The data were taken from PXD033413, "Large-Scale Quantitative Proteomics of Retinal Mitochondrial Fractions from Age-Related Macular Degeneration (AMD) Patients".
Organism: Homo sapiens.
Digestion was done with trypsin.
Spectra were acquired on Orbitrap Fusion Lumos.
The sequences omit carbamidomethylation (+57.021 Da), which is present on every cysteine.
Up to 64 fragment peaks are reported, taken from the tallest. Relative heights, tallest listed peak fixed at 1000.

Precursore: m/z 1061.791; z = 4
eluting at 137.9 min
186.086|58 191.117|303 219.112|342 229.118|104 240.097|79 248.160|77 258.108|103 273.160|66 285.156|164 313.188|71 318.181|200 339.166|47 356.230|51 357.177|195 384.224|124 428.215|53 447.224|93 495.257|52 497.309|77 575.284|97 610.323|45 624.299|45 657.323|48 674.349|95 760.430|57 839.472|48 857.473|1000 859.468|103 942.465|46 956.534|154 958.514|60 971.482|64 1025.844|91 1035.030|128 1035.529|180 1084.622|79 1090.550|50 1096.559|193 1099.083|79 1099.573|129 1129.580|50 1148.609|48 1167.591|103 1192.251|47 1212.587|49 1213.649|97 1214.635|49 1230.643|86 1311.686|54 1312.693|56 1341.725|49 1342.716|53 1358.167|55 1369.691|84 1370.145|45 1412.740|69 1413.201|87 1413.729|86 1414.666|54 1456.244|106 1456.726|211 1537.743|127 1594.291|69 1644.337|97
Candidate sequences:
  AFVEQVANVVLYSSDYYVKPVAMEEAQEKVPPNSTLTK	secure
Modified residues: none | Molecular formula: C192H299N45O61S | Calculated monoisotopic mass: 4243.1399 Da | Source protein: S-arrestin (SAG, P10523) | Taxon: Homo sapiens | Precursor neutral mass: 4243.135 Da | Residues whose order the peaks leave open: A1-F2, A7-V9, S13-D15, P20-A26, Q27-E28, P32-L36, T37-K38
Peak identities:
  248.160 y2
  760.430 y7
  857.473 y8
  956.534 y9
  1084.622 y10
  1341.725 y12
  1035.030 y19(2+)
  1099.083 y20(2+)
  1148.609 y21(2+)
  1311.686 y23(2+)
  1456.244 y26(2+)
  1537.743 y27(2+)
  1594.291 y28(2+)
  219.112 b2
  318.181 b3
  447.224 b4
  575.284 b5
  674.349 b6
  958.514 b9
  839.472 y8-H2O
  1090.550 y20-NH3(2+)
  657.323 b6-NH3
  191.117 a2
  186.086 int(AN)
  229.118 int(VE)
  240.097 int(EQ-H2O)
  258.108 int(EQ)
  285.156 int(VAN)
  313.188 int(NVV)
  339.166 int(VEQ-H2O)
  357.177 int(VEQ)
  384.224 int(VANV)
  428.215 int(EQVA)
  610.323 int(PPNSTL)
  1035.529 y19(2+) iso1